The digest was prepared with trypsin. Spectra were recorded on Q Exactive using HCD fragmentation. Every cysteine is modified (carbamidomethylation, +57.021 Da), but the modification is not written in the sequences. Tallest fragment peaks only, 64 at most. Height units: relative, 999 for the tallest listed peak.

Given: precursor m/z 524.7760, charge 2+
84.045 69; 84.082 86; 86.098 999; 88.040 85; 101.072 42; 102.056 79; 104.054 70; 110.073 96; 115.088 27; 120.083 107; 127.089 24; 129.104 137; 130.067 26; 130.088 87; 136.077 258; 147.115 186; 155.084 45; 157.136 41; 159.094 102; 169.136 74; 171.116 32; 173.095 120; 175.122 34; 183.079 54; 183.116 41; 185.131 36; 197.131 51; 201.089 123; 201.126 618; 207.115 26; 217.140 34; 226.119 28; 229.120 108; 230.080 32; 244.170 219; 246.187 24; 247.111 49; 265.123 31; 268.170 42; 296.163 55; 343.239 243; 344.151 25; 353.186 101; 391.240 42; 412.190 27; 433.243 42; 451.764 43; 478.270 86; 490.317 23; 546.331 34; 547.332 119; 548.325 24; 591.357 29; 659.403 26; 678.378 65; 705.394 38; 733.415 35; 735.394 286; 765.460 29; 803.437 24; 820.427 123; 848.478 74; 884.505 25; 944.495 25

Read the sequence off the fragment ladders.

The neutral mass of the precursor (m/z 524.7760, 2+) is 1047.537 Da.

y series, reading in from the C-terminus, initial value water plus a proton (19.018):
y1 147.115: +128.097 = K
y2 244.170: +97.055 = P
y3 391.240: +147.070 = F
y4 478.270: +87.030 = S
y5 591.357: +113.087 = L/I
y6 705.394: +114.037 = N
y7 820.427: +115.033 = D
From the end of the y ladder to the whole peptide (MH+): 228.12 = a gap that may be D + L/I, or E + V (this step gives no order)

The b ions, taken from the N-terminus, build up from a proton (1.007):
b2 229.120: +228.113 = a gap that may be D + L/I, or E + V, or M + P (this step gives no order)
b3 344.151: +115.031 = D

So far the sequence reads {228.113}DNLSFPK, with masses in place of the unread parts. L is written for L/I.

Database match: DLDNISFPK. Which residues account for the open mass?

228.113 Da is DL, whose residues add up to 228.111.
The whole peptide comes to 1047.524 Da, against 1047.537 measured.

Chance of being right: 0.99
Peak labels:
- 147.115: y_1+
- 244.170: y_2+
- 391.240: y_3+
- 478.270: y_4+
- 591.357: y_5+
- 705.394: y_6+
- 820.427: y_7+
- 229.120: b_2+
- 344.151: b_3+
- 129.104: y_1-H2O+
- 130.088: y_1-NH3+
- 88.040: a_1+
- 201.126: a_2+
- 230.080: internal-DN
- 84.082: Imm-K-NH3
- 86.098: Imm-L/I
- 120.083: Imm-F